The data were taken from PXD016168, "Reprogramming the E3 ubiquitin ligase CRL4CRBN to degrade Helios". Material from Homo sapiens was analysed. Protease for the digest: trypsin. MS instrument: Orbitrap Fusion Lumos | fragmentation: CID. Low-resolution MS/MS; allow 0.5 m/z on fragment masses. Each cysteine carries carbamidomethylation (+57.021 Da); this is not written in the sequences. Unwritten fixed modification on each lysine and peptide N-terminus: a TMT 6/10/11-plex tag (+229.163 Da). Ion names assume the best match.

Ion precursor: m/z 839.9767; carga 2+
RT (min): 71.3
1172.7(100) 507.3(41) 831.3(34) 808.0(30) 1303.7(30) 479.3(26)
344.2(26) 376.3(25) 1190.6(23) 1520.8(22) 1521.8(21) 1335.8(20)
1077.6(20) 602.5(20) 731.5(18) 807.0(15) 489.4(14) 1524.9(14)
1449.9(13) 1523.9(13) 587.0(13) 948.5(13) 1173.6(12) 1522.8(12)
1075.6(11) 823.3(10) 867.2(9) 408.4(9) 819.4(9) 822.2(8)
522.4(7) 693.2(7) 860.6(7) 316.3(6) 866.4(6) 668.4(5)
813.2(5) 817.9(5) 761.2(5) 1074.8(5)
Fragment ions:
376.3 y1
489.4 y2
602.5 y3
731.5 y4
860.6 y5
1075.6 y7
1172.7 y8
587.0 y8++
1335.8 y9
668.4 y9++
344.2 b1
507.3 b2
819.4 b5
948.5 b6
1077.6 b7
1190.6 b8
1303.7 b9
316.3 a1
479.3 a2
831.3 parent-H2O++
First choice: NYPSQEELIK [near certain]
Modified residues: only the fixed ones
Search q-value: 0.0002
Protein's organism: Homo sapiens
Neutral mass: 1677.939 Da
Residues the ladder does not order: S4-Q5